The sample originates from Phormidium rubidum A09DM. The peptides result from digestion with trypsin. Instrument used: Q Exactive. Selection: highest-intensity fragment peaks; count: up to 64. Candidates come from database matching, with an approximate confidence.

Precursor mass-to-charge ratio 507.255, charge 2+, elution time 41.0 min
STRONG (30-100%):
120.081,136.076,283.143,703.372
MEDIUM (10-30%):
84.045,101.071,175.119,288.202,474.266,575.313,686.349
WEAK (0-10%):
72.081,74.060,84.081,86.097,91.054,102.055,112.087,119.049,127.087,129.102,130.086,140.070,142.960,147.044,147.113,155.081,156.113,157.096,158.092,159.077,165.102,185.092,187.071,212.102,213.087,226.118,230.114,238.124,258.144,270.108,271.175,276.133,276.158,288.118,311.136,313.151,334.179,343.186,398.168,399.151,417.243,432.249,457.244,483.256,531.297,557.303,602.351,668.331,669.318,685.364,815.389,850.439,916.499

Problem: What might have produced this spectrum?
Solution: YFQTGELR
Estimated probability: 99%
Other possibilities: none close

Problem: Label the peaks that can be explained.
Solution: 74.06 = imm T, 84.05 = imm E-H2O, 86.10 = imm L/I, 101.07 = imm Q, 102.06 = imm E, 112.09 = imm R-NH3, 120.08 = imm F, 136.08 = imm Y, 158.09 = y1-NH3, 159.08 = internal-TG, 175.12 = y1, 187.07 = internal-GE, 212.10 = internal-QT-H2O, 230.11 = internal-QT, 270.11 = internal-TGE-H2O, 271.18 = y2-NH3, 276.13 = internal-FQ, 283.14 = a2, 288.12 = internal-TGE, 288.20 = y2, 311.14 = b2, 343.19 = y6-H2O(2+), 417.24 = y3, 474.27 = y4, 557.30 = y5-H2O, 575.31 = y5, 685.36 = y6-H2O, 686.35 = y6-NH3, 703.37 = y6, 850.44 = y7

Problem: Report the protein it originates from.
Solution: Allophycocyanin subunit beta (NIES30_01780, A0A1U7JAP1, Phormidium tenue), residues 30 to 37.